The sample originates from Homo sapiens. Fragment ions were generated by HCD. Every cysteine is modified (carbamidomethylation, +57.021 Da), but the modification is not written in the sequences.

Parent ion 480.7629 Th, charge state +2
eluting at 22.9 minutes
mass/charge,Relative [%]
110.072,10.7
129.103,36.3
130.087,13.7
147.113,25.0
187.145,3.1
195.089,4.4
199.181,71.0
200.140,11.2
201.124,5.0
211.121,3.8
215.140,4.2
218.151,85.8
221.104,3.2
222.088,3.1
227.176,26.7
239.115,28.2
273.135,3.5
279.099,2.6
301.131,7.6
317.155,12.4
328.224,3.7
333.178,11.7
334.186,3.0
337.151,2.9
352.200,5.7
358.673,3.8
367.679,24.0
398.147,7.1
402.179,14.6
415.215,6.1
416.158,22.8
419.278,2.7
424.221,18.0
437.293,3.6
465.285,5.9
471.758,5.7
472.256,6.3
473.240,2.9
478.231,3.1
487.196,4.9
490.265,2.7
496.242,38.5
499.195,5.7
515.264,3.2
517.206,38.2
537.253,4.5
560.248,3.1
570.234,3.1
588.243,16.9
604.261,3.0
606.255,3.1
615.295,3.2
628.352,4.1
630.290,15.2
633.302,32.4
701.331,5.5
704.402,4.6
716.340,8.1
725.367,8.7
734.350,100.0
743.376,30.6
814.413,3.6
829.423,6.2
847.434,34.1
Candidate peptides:
* ILTHYDAK, confident
Monoisotopic mass: 959.5076 Da
Error: +3.8 ppm
Bond coverage: 7 of 7
Residues whose order the peaks leave open: none
Fragment annotation:
110.072 → immonium H
129.103 → y1-H2O+
130.087 → y1-NH3+
147.113 → y1+
187.145 → LT-CO internal
199.181 → a2+
200.140 → y2-H2O+
201.124 → y2-NH3+
211.121 → TH-CO internal
215.140 → LT internal
218.151 → y2+
221.104 → TH-H2O internal
227.176 → b2+
239.115 → TH internal
273.135 → HY-CO internal
279.099 → YD internal
301.131 → HY internal
317.155 → y5++
328.224 → b3+
333.178 → y3+
334.186 → LTH-H2O internal
352.200 → LTH internal
358.673 → y6-H2O++
367.679 → y6++
402.179 → THY internal
415.215 → y7-H2O++
416.158 → HYD internal
424.221 → y7++
465.285 → b4+
471.758 → prec-H2O++
472.256 → prec-H2O++ iso1
478.231 → y4-H2O+
487.196 → HYDA internal
496.242 → y4+
515.264 → LTHY internal
517.206 → THYD internal
615.295 → y5-H2O+
628.352 → b5+
633.302 → y5+
716.340 → y6-H2O+
725.367 → b6-H2O+
734.350 → y6+
743.376 → b6+
814.413 → b7+
829.423 → y7-H2O+
847.434 → y7+